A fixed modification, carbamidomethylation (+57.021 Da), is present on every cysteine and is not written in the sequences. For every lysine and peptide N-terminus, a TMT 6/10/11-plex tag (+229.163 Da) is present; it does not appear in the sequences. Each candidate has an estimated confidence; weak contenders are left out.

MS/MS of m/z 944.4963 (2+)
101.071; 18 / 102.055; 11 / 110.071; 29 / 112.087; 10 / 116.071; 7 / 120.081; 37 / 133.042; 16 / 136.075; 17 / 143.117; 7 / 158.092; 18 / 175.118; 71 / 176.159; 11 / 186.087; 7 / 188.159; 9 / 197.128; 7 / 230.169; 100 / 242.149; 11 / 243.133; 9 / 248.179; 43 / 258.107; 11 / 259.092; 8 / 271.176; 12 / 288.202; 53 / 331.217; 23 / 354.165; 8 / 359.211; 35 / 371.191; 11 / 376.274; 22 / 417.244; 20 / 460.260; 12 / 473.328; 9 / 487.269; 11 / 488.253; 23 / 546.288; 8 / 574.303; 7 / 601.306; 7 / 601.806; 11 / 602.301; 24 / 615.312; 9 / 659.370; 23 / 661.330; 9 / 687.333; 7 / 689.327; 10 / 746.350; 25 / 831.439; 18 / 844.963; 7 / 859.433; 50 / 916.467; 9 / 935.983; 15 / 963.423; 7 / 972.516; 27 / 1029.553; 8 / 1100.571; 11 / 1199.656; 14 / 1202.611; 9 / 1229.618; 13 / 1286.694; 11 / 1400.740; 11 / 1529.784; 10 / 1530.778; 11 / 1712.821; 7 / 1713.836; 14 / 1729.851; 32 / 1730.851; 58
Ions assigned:
m/z 175.118: y1
m/z 288.202: y2
m/z 417.244: y3
m/z 546.288: y4
m/z 659.370: y5
m/z 916.467: y7
m/z 1029.553: y8
m/z 1199.656: y10
m/z 1286.694: y11
m/z 1400.740: y12
m/z 1529.784: y13
m/z 359.211: b1
m/z 488.253: b2
m/z 602.301: b3
m/z 689.327: b4
m/z 746.350: b5
m/z 859.433: b6
m/z 972.516: b7
m/z 1100.571: b8
m/z 1229.618: b9
m/z 158.092: y1-NH3
m/z 271.176: y2-NH3
m/z 331.217: a1
m/z 460.260: a2
m/z 574.303: a3
m/z 661.330: a4
m/z 831.439: a6
m/z 935.983: p-NH3^2
m/z 242.149: internal LQ
m/z 243.133: internal EL
m/z 258.107: internal QE
m/z 259.092: internal EE
m/z 371.191: internal LQE
m/z 101.071: immonium Q
m/z 102.055: immonium E
m/z 112.087: immonium R-NH3
m/z 230.169: cleaved tag
m/z 1530.778: y13+i
Peptide candidates:
* EENSGLLQELEELR [high]
Modified residues: only the fixed ones | Calculated mass: 1886.9788 Da | Protein match: CAP-Gly domain-containing linker protein 1 (CLIP1, P30622) | Protein's organism: Homo sapiens | Measured neutral mass: 1886.978 Da

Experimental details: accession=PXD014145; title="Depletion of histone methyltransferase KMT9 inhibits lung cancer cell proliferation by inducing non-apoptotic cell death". organism=Homo sapiens. The study asks what the histone methyltransferase KMT9 does in lung cancer cells. A549 lung adenocarcinoma cells were transfected with control siRNA or siRNA against KMT9alpha (4 replicates each), and proteomes were compared by TMT multiplexing alongside RNA-Seq and functional assays. The sample was digested using trypsin. Spectra were recorded on Q Exactive using HCD fragmentation.